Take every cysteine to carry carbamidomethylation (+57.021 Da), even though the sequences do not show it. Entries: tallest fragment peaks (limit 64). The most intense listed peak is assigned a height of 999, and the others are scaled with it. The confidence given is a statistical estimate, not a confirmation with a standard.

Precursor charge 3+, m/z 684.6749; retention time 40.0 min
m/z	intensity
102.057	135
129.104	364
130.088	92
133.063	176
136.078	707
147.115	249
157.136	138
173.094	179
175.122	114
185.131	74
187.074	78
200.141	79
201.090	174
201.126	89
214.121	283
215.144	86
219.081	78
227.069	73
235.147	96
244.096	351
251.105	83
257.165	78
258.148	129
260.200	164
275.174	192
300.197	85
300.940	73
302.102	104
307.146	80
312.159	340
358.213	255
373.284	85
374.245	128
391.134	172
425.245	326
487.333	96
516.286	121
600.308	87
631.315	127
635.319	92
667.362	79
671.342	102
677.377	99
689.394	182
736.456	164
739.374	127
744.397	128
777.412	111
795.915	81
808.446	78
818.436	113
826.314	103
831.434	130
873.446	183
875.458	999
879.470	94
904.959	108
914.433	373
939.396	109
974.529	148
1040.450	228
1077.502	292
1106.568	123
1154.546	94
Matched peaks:
* 147.115 = y1 +K
* 358.213 = y3 +PN
* 516.286 = y5 +GT
* 631.315 = y6 +D
* 744.397 = y7 +L
* 873.446 = y8 +E
* 739.374 = y13++
* 795.915 = y14++ +I
* 831.434 = y15++ +A
* 904.959 = y16++ +M[Oxidation]
* 244.096 = b2 +DQ
* 391.134 = b3 +M[Oxidation]
* 129.104 = y1-H2O
* 130.088 = y1-NH3
* 227.069 = b2-NH3
* 102.057 = immonium E
Peptide: DQM[Oxidation]AIDKTM[Oxidation]IELDGTPNK
Conf.: fairly confident
Lower-ranked matches: none close
Modifications: oxidation on M3 and oxidation on M9 | Calculated mass: 2050.9551 Da | Mass error: +23.3 ppm | Intensity explained: 25% | Order not fixed by the main ion series: D1-Q2, D6-I10, G14-T15, P16-N17
Probably co-isolated: AKEAEAAGADYVGESDLVQK, charge 3, m/z 684.34; its peaks: b2 200.141, y2 275.174, y3 374.245, y4 487.333, b6 600.308, b7 671.342, y6 689.394, y7 818.436, y8 875.458, b10 914.433, y9 974.529, b11 1077.502

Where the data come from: The sample: material: bacterial cells; medium: meat simulation medium; time: exponential growth phase. The proteins underwent trypsin digestion. For these measurements the instrument was Q Exactive HF-X and fragmentation was done by HCD.